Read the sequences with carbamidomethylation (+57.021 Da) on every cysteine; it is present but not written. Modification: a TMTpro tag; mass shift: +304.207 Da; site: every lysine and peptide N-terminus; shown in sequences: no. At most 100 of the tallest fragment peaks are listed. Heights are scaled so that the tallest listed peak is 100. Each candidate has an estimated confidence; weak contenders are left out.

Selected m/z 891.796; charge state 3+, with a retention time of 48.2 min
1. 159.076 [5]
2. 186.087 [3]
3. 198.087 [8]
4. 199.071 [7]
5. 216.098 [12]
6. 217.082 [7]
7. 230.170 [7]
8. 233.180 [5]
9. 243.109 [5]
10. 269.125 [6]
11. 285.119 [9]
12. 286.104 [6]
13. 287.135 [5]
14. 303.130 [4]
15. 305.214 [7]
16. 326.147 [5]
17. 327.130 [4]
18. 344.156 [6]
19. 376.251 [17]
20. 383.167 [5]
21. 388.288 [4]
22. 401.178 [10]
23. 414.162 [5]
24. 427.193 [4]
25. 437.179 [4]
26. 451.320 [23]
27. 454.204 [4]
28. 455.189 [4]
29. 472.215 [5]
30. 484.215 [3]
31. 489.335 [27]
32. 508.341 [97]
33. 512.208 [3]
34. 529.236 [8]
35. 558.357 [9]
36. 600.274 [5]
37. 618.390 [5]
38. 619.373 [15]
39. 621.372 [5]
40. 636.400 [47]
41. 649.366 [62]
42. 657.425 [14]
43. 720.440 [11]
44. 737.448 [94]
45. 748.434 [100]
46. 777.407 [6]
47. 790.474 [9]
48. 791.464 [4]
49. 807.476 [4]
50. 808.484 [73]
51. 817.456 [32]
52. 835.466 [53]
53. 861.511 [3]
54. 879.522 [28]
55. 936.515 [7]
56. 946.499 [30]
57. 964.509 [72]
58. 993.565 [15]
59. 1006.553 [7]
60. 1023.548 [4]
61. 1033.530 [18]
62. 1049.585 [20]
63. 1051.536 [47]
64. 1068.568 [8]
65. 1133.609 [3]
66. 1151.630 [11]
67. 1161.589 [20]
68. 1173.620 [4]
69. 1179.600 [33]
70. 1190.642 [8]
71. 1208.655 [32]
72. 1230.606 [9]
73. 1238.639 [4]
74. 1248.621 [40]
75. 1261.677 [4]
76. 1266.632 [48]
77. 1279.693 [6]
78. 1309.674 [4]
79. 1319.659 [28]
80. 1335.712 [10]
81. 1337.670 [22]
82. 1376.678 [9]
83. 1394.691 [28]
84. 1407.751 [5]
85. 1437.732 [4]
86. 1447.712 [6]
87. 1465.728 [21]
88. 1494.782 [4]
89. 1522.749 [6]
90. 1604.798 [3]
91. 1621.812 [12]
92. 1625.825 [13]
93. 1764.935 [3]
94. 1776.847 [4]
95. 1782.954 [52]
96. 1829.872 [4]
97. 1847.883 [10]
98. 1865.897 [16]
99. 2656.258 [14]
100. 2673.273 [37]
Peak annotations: y1 at 451.320; y2 at 508.341; y3 at 636.400; y4 at 737.448; y5 at 808.484; y6 at 879.522; y7 at 993.565; y9 at 1151.630; y10 at 1208.655; y11 at 1279.693; y13 at 1407.751; y14 at 1494.782; b1 at 376.251; b2 at 489.335; b3 at 649.366; b4 at 748.434; b5 at 835.466; b6 at 964.509; b7 at 1051.536; b8 at 1179.600; b9 at 1266.632; b10 at 1337.670; b11 at 1394.691; b12 at 1465.728; b13 at 1522.749; b17 at 1865.897; y3-H2O at 618.390; y3-NH3 at 619.373; y5-H2O at 790.474; y5-NH3 at 791.464; y6-H2O at 861.511; y10-H2O at 1190.642; y11-H2O at 1261.677; b5-H2O at 817.456; b6-H2O at 946.499; b7-H2O at 1033.530; b8-H2O at 1161.589; b9-H2O at 1248.621; b10-H2O at 1319.659; b11-H2O at 1376.678; b12-H2O at 1447.712; b16-H2O at 1776.847; b17-H2O at 1847.883; a3 at 621.372; a4 at 720.440; a5 at 807.476; a6 at 936.515; a7 at 1023.548; a9 at 1238.639; a10 at 1309.674; a12 at 1437.732; internal SA at 159.076; internal NA at 186.087; internal SQ-H2O at 198.087; internal SE-H2O at 199.071; internal SQ at 216.098; internal SE at 217.082; internal GNA at 243.109; internal QSA-H2O at 269.125; internal SQS-H2O at 285.119; internal QSA at 287.135; internal SQS at 303.130; internal QSAG at 344.156; cleaved tag at 305.214
Sequences that fit:
  ALCVSESQSAGAGTGNAATQGK [very high, 99%]
Modifications: only the fixed ones; Formula: C97[13C]14H187N29[15N]4O40S; Matched intensity: 81%; Backbone bonds with an ion: 20 of 21; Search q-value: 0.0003; Observed mass: 2672.366 Da; Stretches of unproven order: T14-G15

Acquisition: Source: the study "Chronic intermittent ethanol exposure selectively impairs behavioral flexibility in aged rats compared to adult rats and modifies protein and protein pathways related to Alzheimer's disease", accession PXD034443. The biological source of the sample is Rattus norvegicus. Experimental condition: material: hippocampus; time: aged (70 weeks old at start); tmt mix: ethanol gavage and water gavage rats; fraction: 2. Digest: trypsin. Mass spectrometer: Q Exactive HF.